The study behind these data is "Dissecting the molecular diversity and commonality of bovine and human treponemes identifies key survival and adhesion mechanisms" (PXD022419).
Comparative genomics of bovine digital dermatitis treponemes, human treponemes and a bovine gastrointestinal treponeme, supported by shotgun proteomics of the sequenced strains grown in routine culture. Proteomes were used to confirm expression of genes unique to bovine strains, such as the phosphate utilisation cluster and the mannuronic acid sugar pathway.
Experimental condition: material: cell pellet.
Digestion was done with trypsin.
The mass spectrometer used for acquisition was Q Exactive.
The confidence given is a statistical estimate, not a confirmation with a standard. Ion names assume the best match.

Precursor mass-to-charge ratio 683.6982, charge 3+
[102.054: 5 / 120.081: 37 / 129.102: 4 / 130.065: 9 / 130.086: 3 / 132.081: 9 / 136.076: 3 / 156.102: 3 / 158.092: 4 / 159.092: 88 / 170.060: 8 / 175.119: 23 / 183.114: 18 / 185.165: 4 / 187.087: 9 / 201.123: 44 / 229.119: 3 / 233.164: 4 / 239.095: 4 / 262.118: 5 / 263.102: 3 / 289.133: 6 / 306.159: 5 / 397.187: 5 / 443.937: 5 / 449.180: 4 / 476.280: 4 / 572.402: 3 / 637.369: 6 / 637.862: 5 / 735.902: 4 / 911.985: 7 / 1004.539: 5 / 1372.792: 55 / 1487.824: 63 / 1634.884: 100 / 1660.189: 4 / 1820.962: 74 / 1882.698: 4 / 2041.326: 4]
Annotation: 175.119 y1 +R, 476.280 y4 +STI, 1004.539 y9, 637.369 y11²⁺ +LR, 1372.792 y12 +V, 1487.824 y13 +D, 1634.884 y14 +F, 1820.962 y15 +W, 229.119 b2 +EV, 158.092 y1-NH3, 735.902 y13-NH3²⁺, 397.187 b3-H2O, 102.054 a1, 201.123 a2, 263.102 int(FD), 449.180 int(WFD), 120.081 imm F, 159.092 imm W
Rank 1: EVWFDVLREGQTLSTIR [0.50]; else EVWFDVLREGQTLSTLR [0.50]
Mass alone cannot separate the I and L versions.
Observed mass: 2048.073 Da